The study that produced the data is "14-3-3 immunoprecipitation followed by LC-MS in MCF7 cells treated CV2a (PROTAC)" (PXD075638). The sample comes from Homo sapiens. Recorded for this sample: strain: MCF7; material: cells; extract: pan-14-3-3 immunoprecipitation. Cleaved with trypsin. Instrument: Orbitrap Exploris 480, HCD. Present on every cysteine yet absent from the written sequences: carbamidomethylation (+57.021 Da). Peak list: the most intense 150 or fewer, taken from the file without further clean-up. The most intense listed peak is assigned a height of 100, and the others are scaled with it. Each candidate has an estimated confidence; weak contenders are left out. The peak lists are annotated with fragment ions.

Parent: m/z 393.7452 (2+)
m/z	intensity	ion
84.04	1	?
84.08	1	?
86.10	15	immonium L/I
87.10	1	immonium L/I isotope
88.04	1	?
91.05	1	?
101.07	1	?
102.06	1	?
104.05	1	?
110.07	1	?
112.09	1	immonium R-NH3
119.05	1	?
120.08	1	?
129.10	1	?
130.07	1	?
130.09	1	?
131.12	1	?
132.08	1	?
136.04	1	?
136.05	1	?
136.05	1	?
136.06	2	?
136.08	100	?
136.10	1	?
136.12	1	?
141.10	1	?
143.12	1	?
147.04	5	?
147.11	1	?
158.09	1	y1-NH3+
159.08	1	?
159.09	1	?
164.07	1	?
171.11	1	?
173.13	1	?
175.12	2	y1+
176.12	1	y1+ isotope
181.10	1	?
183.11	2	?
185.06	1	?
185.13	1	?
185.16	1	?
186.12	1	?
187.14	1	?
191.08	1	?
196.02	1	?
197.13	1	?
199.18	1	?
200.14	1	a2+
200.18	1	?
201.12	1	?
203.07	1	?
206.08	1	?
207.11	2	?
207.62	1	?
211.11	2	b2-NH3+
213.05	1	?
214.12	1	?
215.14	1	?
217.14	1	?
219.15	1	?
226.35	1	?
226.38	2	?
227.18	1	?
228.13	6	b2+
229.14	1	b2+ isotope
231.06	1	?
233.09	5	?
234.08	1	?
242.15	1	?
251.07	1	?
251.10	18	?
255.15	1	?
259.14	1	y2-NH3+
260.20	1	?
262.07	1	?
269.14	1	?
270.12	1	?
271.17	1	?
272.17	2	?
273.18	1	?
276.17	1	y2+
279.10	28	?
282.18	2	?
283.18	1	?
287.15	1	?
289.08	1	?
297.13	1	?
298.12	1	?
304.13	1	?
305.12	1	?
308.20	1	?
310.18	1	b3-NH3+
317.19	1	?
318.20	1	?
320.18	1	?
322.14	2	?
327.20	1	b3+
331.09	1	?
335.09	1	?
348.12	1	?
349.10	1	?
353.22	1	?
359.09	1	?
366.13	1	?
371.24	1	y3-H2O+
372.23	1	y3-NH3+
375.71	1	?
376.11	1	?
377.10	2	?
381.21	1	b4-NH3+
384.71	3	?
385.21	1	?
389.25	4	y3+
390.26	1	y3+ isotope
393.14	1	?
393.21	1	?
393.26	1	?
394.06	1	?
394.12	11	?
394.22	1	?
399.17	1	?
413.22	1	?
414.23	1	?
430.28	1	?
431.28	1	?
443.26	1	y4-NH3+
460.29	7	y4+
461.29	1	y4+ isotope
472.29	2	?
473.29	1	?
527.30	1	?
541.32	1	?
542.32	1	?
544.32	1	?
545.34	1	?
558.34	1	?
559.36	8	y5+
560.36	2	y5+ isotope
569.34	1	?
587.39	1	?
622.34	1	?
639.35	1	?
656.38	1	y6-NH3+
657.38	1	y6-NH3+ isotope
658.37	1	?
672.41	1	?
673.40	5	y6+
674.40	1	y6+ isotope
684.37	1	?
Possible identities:
* LNVAITR [uncertain]
* LNVALTR [uncertain]
The sequence fits with Ile and with Leu.